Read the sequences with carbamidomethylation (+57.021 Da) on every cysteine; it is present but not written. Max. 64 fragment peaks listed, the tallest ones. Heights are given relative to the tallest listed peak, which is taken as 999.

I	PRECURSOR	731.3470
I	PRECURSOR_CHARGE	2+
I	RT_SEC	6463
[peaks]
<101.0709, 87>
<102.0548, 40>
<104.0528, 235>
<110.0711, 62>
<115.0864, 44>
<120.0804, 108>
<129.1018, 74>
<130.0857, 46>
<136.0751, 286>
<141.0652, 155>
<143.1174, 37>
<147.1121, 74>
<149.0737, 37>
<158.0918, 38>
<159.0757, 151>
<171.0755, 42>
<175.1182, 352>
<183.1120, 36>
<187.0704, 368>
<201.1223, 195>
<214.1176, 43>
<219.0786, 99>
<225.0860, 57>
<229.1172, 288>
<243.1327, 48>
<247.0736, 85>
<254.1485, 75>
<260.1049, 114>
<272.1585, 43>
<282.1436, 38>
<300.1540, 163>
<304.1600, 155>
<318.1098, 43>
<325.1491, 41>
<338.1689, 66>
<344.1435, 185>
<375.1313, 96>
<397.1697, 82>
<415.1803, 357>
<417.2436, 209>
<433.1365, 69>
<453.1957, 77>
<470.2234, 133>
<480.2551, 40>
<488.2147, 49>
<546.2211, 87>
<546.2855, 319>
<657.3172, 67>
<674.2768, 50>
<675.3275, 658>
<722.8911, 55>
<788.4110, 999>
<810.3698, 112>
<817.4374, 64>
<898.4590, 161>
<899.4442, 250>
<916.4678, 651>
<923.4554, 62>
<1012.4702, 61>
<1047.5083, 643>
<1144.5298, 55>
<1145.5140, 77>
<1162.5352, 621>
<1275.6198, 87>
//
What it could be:
1) ADLDMQLEELER | 99%
Monoisotopic mass: 1460.6817 Da
Matched intensity: 80%
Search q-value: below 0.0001
Precursor neutral mass: 1460.679 Da
Fragment ions:
175.1182 y(1)
304.1600 y(2)
417.2436 y(3)
546.2855 y(4)
675.3275 y(5)
788.4110 y(6)
916.4678 y(7)
1047.5083 y(8)
1162.5352 y(9)
1275.6198 y(10)
187.0704 b(2)
300.1540 b(3)
415.1803 b(4)
546.2211 b(5)
674.2768 b(6)
158.0918 y(1)-NH3
657.3172 y(5)-H2O
898.4590 y(7)-H2O
899.4442 y(7)-NH3
1144.5298 y(9)-H2O
1145.5140 y(9)-NH3
282.1436 b(3)-H2O
397.1697 b(4)-H2O
159.0757 a(2)
272.1585 a(3)
201.1223 internal DL-CO
219.0786 internal DM-CO
229.1172 internal DL
243.1327 internal LE
247.0736 internal DM
260.1049 internal MQ
344.1435 internal DLD
375.1313 internal DMQ
488.2147 internal LDMQ
101.0709 imm Q
102.0548 imm E
104.0528 imm M
Probable co-eluting peptide: VGSHVTGGDIYGMVNENSLIK/3 at m/z 730.70, with y(1) 147.1121, b(5) 480.2551, b(9) 810.3698, y(7) 817.4374, b(10) 923.4554

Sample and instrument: The specimen is from Sparus aurata. Sample conditions: material: skin mucus; treatment: hypoxia. enzyme=trypsin. These spectra were measured on Q Exactive.